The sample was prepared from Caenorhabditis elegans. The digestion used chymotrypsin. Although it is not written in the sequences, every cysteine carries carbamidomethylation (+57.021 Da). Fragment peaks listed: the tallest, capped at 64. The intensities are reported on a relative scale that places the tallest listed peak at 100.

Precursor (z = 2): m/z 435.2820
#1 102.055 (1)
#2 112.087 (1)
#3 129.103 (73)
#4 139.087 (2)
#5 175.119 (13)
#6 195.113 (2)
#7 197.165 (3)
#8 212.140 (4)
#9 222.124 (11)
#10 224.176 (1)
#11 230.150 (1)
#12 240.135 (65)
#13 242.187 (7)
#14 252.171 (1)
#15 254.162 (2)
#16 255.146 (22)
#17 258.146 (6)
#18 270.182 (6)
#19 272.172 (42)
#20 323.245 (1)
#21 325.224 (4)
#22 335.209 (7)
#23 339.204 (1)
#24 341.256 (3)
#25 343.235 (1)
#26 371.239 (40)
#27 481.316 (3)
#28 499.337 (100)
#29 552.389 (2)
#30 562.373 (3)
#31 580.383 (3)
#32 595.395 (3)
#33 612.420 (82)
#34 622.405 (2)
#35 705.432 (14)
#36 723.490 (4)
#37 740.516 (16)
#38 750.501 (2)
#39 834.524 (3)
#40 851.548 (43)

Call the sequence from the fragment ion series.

With a charge of 2+, the precursor at m/z 435.2820 amounts to 868.549 Da as a neutral molecule.

The y-ion series, read from the C-terminus, with a start of 19.018 (water plus a proton):
y1 175.119: +156.101 = R
y2 272.172: +97.053 = P
y3 371.239: +99.067 = V
y4 499.337: +128.098 = K
y5 612.420: +113.083 = L/I
y6 740.516: +128.096 = K
Last y -> MH+ (whole peptide): 129.04 = E

For the matched peptide, EKIKVPR, the calculated mass is 868.549 Da. The ladders do not distinguish L from I.

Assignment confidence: firm, 99%
Ion assignments: 102.055 a(1) | 112.087 Imm-R-NH3 | 175.119 y(1) | 230.150 a(2) | 240.135 b(2)-H2O | 242.187 internal KI | 254.162 y(2)-H2O | 255.146 y(2)-NH3 | 258.146 b(2) | 272.172 y(2) | 325.224 internal KVP | 341.256 internal IKV | 343.235 a(3) | 371.239 y(3) | 481.316 b(4)-H2O | 499.337 y(4) | 580.383 b(5)-H2O | 595.395 y(5)-NH3 | 612.420 y(5) | 723.490 y(6)-NH3 | 740.516 y(6)